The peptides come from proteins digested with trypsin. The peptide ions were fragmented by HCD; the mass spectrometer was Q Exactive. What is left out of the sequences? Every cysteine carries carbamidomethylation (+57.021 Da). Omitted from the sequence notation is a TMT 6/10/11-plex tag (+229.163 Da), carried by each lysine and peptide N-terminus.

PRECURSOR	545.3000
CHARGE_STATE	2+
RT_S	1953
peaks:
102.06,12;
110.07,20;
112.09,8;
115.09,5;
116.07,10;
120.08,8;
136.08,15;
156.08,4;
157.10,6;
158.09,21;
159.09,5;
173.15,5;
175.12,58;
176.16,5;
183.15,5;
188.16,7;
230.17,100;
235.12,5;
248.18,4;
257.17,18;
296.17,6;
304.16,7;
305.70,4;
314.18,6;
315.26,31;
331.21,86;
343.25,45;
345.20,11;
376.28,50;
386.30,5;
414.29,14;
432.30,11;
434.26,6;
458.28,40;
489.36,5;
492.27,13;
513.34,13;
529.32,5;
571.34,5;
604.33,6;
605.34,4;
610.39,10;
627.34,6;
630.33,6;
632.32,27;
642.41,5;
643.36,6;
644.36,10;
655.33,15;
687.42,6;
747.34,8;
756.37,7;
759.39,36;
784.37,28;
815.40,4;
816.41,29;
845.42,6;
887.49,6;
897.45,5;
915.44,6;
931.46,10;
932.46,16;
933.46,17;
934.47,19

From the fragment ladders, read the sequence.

The 2+ precursor ion, m/z 545.3000, has neutral mass 1088.585 Da.

Take water plus a proton (19.018) as the start and read the y series from the C-terminus:
y1 175.12: +156.10 = R
y ion 331.21: +156.09 = possibly R, or G + V (order not shown)
y ion 632.32: +301.11 = possibly D + W (order not shown)
y ion 747.34: +115.02 = D
Last y -> MH+ (whole peptide): 342.25 = L/I with the terminal +229.16

From a start of one proton (1.007), the b ions read from the N-terminal end:
b1 343.25: +342.24 = L/I with the terminal +229.16
b2 458.28: +115.03 = D
b3 644.36: +186.08 = W
b4 759.39: +115.03 = D
b5 816.41: +57.02 = G
End of the b ladder to MH+ - H2O: 255.17 = possibly R + V (order not shown)

From b 816.41, y 175.12 and the neutral mass: 99.07 = V

The peptide LDWDGVR is the match, with a theoretical mass of 1088.582 Da. Telling L from I takes more than these masses.

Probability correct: 98%
Explained peaks: 230.17 is tag ion, 331.21 is y3, 175.12 is y1, 343.25 is b1, 458.28 is b2, 759.39 is b4, 315.26 is a1, 816.41 is b5, 632.32 is y5, 158.09 is y1-17, 644.36 is b3, 747.34 is y6, 112.09 is imm. R-17, 314.18 is y3-17, 157.10 is int GV, 159.09 is imm. W